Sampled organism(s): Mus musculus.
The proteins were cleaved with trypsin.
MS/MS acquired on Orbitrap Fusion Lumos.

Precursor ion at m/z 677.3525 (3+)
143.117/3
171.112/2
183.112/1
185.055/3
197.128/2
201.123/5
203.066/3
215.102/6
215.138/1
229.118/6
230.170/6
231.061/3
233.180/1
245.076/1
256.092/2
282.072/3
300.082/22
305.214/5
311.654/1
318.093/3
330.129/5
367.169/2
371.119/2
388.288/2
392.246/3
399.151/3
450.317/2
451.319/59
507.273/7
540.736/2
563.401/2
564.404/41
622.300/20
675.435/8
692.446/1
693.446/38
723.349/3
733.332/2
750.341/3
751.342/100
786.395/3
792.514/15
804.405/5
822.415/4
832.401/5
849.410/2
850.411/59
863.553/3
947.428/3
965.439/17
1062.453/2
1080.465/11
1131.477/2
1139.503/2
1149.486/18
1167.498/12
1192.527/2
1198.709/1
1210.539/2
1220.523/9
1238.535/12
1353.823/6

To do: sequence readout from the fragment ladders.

The 3+ precursor at m/z 677.3525 corresponds to a neutral mass of 2029.036 Da.

y fragments, read from the C-terminus, starting with one water and one proton (19.018):
y1 451.319: +432.301 = K(+304.21)
y2 564.404: +113.085 = L/I
y3 693.446: +129.042 = E
y4 792.514: +99.068 = V
y5 863.553: +71.039 = A
Whole peptide (MH+) minus the last y ion: 1166.49 = a gap, left open

b ladder, read from the N-terminal end, beginning with a proton (1.007):
b1 392.246: +391.239 = S with the terminal +304.21
b2 507.273: +115.027 = D
b3 622.300: +115.027 = D
b4 751.342: +129.042 = E
b5 850.411: +99.069 = V
b6 965.439: +115.028 = D
b7 1080.465: +115.026 = D
b8 1167.498: +87.033 = S
b9 1238.535: +71.037 = A

We match the spectrum to (+304.21)-SDDEVDDSAVELK(+304.21), calculated mass 2029.035 Da. The mass differences alone cannot distinguish L from I.

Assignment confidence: high
Peak labels:
143.117 AV-28 internal
171.112 AV internal
185.055 DS-18 internal
201.123 EV-28 internal
203.066 DS internal
215.102 VD internal
229.118 EV internal
231.061 DD internal
245.076 DE internal
300.082 DDS-18 internal
305.214 tag ion
318.093 DDS internal
330.129 VDD internal
392.246 b1
451.319 y1
507.273 b2
564.404 y2
622.300 b3
675.435 y3-18
693.446 y3
723.349 a4
733.332 b4-18
751.342 b4
792.514 y4
822.415 a5
832.401 b5-18
850.411 b5
863.553 y5
947.428 b6-18
965.439 b6
1062.453 b7-18
1080.465 b7
1139.503 a8
1149.486 b8-18
1167.498 b8
1210.539 a9
1220.523 b9-18
1238.535 b9